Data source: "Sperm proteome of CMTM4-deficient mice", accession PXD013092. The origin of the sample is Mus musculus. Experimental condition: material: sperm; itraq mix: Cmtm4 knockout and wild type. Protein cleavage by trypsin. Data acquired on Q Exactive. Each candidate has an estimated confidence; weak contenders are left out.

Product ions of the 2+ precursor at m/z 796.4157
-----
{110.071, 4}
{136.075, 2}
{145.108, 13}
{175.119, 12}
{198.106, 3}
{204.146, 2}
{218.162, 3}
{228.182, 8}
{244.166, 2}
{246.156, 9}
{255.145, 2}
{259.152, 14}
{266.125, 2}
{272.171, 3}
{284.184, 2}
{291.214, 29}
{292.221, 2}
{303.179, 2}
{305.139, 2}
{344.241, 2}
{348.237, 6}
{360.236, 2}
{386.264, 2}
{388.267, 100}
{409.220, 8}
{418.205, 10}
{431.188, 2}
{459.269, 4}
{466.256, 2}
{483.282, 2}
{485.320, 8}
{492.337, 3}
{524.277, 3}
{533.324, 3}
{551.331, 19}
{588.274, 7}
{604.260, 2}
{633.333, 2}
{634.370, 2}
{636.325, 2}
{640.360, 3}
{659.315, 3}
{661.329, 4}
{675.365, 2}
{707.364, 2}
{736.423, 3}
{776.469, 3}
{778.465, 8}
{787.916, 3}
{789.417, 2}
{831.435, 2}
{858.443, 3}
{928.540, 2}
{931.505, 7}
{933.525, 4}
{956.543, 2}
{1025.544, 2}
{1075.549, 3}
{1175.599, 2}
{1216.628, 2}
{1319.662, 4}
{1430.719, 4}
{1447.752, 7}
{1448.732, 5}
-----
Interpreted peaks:
mz,ion
175.119,y(1)
588.274,y(6)
659.315,y(7)
931.505,y(8)
466.256,y(8)++
259.152,b(1)
459.269,b(3)
661.329,b(5)
933.525,b(6)
344.241,a(2)
633.333,a(5)
145.108,intact tag
Sequence: (+144.10)-NISSDK(+144.10)APGSGDR
Confidence: 99%
Could also be: none in contention
Monoisotopic mass: 1590.8205 Da
Precursor error: -2.3 ppm
Explained intensity: 19%
Backbone bonds with an ion: 6 of 12
Taxon: Mus musculus
Measured neutral mass: 1590.817 Da
Residues whose order the peaks leave open: I2-S3, S4-D5, P8-D12